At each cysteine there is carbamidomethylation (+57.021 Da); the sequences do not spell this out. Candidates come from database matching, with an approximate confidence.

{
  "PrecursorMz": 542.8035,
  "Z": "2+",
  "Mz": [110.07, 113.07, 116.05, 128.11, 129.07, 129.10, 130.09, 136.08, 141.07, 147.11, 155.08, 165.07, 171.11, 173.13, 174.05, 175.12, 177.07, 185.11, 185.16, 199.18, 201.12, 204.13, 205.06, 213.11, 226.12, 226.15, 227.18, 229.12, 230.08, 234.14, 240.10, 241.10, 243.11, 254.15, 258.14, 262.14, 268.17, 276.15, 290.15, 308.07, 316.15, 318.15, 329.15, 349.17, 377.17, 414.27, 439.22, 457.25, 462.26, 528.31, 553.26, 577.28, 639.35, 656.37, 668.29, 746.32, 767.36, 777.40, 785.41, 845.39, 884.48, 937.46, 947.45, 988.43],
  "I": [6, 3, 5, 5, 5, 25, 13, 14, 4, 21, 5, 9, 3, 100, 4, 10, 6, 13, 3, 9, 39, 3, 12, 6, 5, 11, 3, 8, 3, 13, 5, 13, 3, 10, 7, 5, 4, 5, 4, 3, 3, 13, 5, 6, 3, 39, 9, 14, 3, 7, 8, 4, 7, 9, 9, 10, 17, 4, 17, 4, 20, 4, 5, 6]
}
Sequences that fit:
1. SIVEQNPGIK	very high, 99%
Modifications: none
Monoisotopic mass: 1083.5924 Da
Precursor error: +0.0 ppm
Bond coverage: 6 of 9
Measured neutral mass: 1083.592 Da
Order taken from the database: S1-I2, P7-I9
Matched peaks:
  147.11 y1+
  414.27 y4+
  528.31 y5+
  656.37 y6+
  785.41 y7+
  884.48 y8+
  201.12 b2+
  129.10 y1-H2O+
  130.09 y1-NH3+
  639.35 y6-NH3+
  173.13 a2+
  155.08 int PG
  171.11 int GI
  229.12 int VE
  243.11 int QN
  268.17 int PGI

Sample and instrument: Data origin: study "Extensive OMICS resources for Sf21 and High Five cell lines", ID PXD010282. The study's record names Spodoptera frugiperda and Trichoplusia ni. Sample conditions: strain: Sf21; material: cells; extract: tryptic peptides, high pH reversed-phase prefractionated; method: MaxQuant Andromeda peak list, HCD FTMS. Proteolytic enzyme: trypsin. The peak lists were processed by MaxQuant, which moves fragments of known charge to their 1+ m/z.